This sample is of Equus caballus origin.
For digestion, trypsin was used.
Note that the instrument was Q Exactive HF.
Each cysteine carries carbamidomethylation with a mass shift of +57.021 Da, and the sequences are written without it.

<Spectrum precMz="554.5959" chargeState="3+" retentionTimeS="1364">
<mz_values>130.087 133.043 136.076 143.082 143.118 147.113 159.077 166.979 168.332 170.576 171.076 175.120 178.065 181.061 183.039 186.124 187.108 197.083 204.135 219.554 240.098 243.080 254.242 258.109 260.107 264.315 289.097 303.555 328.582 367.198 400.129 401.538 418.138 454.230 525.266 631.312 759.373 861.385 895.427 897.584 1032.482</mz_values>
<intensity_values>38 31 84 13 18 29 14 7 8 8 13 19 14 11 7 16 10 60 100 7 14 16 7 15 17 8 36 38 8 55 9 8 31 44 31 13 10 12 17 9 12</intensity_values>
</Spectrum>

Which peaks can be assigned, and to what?
147.113 y1, 204.135 y2, 367.198 y3, 454.230 y4, 525.266 y5, 895.427 y8, 1032.482 y9, 260.107 b2, 130.087 y1-NH3, 186.124 y2-H2O, 187.108 y2-NH3, 159.077 AS internal, 240.098 QE-H2O internal, 258.109 QE internal, 289.097 CQ internal, 400.129 CQE-H2O internal, 418.138 CQE internal, 133.043 immonium C(cam), 136.076 immonium Y

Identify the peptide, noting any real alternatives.
#1 VCQELHNQQASYGK | 99%

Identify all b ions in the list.
b2.

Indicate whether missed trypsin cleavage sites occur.
Missed cleavages: none.

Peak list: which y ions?
y1, y2, y3, y4, y5, y8 and y9.